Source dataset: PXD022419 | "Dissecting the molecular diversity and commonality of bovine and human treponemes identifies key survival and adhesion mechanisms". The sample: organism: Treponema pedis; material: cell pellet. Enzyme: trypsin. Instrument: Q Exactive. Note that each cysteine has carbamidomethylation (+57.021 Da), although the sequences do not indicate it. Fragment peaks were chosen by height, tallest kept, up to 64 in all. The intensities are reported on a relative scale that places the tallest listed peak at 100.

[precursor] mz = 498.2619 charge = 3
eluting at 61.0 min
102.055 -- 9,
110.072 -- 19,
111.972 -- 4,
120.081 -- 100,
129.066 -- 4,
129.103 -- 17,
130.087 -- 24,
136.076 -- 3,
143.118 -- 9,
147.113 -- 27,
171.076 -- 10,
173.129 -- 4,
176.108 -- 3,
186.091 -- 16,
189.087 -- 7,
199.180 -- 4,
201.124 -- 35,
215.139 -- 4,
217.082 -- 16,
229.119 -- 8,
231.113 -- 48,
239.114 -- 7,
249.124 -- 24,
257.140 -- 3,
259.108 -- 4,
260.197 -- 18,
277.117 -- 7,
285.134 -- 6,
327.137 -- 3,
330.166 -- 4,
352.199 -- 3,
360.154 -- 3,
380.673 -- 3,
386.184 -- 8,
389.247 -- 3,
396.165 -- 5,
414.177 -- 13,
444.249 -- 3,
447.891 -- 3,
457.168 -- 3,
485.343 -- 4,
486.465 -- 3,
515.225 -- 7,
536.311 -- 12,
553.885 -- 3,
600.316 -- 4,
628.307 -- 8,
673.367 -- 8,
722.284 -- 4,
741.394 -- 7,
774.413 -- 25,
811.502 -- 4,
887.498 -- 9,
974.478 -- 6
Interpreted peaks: imm(F) 120.081, internal DI-CO 201.124, y1+ 147.113, y6+ 774.413, a2+ 249.124, y1-NH3+ 130.087, imm(H) 110.072, y2+ 260.197, y1-H2O+ 129.103, internal TD 217.082, internal HFE 414.177, y4+ 536.311, y7+ 887.498, a1+ 102.055, internal DI 229.119, internal THF 386.184, y5+ 673.367, internal THFE 515.225, internal TH 239.114, internal TD-CO 189.087, b2+ 277.117, internal HF 285.134, internal HFE-H2O 396.165, b2-H2O+ 259.108, internal TDI 330.166, y10-NH3++ 600.316, internal LT 215.139, b3-H2O+ 360.154, internal LTH 352.199, y7++ 444.249, internal HF-CO 257.140
Matches:
1) EFTDILTHFEIK (very high, 99%)
Chemical formula: C70H105N15O21 | Error: +2.0 ppm | Matched intensity: 73% | Cleavages seen: 7 of 11 | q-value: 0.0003 | Protein match: Trypsin domain-containing protein (TPE_2799, S6A5D3)